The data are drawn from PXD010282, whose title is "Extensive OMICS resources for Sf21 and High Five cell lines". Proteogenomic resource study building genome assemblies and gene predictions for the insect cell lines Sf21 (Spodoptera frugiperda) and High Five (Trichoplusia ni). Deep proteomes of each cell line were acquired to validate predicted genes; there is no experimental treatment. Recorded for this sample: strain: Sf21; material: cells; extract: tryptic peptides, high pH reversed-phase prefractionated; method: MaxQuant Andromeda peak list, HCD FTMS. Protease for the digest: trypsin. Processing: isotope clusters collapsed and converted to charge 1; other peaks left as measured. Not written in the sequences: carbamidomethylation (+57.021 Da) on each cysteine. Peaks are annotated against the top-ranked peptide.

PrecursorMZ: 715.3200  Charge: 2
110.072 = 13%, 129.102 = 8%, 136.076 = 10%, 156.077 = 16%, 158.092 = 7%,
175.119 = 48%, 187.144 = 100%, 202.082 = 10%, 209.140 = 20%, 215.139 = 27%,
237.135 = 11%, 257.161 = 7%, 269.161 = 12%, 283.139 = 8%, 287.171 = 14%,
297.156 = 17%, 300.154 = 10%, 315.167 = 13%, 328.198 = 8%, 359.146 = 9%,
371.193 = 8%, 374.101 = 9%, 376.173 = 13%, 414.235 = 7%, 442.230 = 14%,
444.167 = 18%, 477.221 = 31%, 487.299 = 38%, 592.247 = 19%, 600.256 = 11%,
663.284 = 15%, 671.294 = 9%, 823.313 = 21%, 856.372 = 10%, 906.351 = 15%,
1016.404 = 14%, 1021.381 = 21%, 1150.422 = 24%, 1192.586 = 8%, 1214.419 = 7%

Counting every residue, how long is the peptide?
15 residues long.

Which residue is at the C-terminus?
It is histidine (H).

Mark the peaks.
ion	m/z
y1+ +H	156.08
y3+ +CQ	444.17
y5+ +GV	600.26
y6+ +A	671.29
y9+ +GGA	856.37
y10+ +C	1016.40
b3+ +GGS	202.08
b4+ +L	315.17
b5+ +V	414.24
b4-H2O+	297.16
a4+	287.17
H immonium	110.07

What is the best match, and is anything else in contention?
GGSLVCGGAAGVCQH
ID confidence: 0.99

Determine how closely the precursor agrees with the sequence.
The calculated m/z equals 715.3192; accordingly, the error equals +1.1 ppm.